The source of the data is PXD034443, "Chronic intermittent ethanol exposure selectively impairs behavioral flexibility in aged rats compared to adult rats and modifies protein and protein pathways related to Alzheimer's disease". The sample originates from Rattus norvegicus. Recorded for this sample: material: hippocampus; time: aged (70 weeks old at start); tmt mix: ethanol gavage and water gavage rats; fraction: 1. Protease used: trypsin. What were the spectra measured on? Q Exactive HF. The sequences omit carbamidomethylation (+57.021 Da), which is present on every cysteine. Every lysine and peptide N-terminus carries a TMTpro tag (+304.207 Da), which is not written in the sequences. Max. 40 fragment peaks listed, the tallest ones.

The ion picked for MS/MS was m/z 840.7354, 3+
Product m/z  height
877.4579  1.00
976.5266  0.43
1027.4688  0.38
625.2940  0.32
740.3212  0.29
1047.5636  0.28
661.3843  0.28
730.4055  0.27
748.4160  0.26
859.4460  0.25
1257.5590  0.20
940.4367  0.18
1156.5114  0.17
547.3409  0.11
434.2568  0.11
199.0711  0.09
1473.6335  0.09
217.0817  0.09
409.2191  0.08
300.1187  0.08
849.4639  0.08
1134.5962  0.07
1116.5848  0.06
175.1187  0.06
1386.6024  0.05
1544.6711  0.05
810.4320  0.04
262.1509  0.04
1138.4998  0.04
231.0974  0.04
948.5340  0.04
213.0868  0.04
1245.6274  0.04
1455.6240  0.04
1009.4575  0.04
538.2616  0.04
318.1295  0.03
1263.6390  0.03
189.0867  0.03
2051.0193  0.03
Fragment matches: 175.1187 [y1 +R]; 262.1509 [y2 +S]; 409.2191 [y3 +F]; 538.2616 [y4 +E]; 625.2940 [y5 +S]; 740.3212 [y6 +D]; 940.4367 [y8 +TV]; 1027.4688 [y9 +S]; 1156.5114 [y10 +E]; 1257.5590 [y11 +T]; 1386.6024 [y12 +E]; 1473.6335 [y13 +S]; 1544.6711 [y14 +A]; 434.2568 [b1 +E]; 547.3409 [b2 +L]; 661.3843 [b3 +N]; 748.4160 [b4 +S]; 877.4579 [b5 +E]; 976.5266 [b6 +V]; 1047.5636 [b7 +A]; 1134.5962 [b8 +S]; 1263.6390 [b9 +E]; 1009.4575 [y9-18]; 1138.4998 [y10-18]; 1455.6240 [y13-18]; 730.4055 [b4-18]; 859.4460 [b5-18]; 1116.5848 [b8-18]; 1245.6274 [b9-18]; 849.4639 [a5]; 948.5340 [a6]; 189.0867 [int. ST]; 199.0711 [int. SE-18]; 213.0868 [int. ET-18]; 217.0817 [int. SE]; 231.0974 [int. ET]; 300.1187 [int. SET-18]; 318.1295 [int. SET]
Assignment: ELNSEVASETESTVDSEFSR
Confidence: confident
PTMs: only the fixed ones
Formula: C98[13C]7H167N25[15N]2O44
Precursor error: +0.3 ppm
Matched intensity: 99%
Bonds covered: 18 of 19
Protein's organism: Rattus norvegicus